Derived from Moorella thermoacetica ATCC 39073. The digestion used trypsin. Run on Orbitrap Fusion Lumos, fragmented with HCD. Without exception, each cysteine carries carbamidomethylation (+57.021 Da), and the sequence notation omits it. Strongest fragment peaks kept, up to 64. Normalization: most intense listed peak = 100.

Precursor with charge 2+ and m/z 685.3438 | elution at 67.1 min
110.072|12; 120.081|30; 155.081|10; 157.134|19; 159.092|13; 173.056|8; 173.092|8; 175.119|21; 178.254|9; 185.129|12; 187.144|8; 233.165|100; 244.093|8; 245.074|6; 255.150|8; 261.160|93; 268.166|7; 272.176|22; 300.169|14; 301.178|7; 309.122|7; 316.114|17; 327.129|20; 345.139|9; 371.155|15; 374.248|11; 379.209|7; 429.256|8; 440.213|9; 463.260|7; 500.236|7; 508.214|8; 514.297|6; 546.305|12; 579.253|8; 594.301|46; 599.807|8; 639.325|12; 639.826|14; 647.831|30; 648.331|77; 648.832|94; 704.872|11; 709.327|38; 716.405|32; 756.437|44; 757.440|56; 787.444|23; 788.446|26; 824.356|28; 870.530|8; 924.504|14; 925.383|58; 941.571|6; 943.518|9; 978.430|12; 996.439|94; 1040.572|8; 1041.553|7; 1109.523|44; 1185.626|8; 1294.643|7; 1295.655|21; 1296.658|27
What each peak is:
* 233.17 = a2+
* 996.44 = y10+
* 261.16 = b2+
* 594.30 = y6+
* 1109.52 = y11+
* 709.33 = y7+
* 120.08 = F immonium
* 824.36 = y8+
* 175.12 = y1+
* 157.13 = internal IA-CO
* 978.43 = y10-H2O+
* 185.13 = internal IA
* 374.25 = b3+
* 155.08 = internal AT-H2O
* 173.09 = internal AT
* 379.21 = y3+
Putative IDs:
- LFIATDDGSAGFR 0.99
PTMs: none
Explained intensity: 40%
Cleavages seen: 7 of 12
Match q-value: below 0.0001
Neutral mass: 1368.673 Da
Looks chimeric with: GDATLWIPGTDHAGIATQAR (3+), giving b2+ 173.06, b3+ 244.09, b4+ 345.14, y7+ 716.41, y8+ 787.44, y9+ 924.50, y13+ 1294.64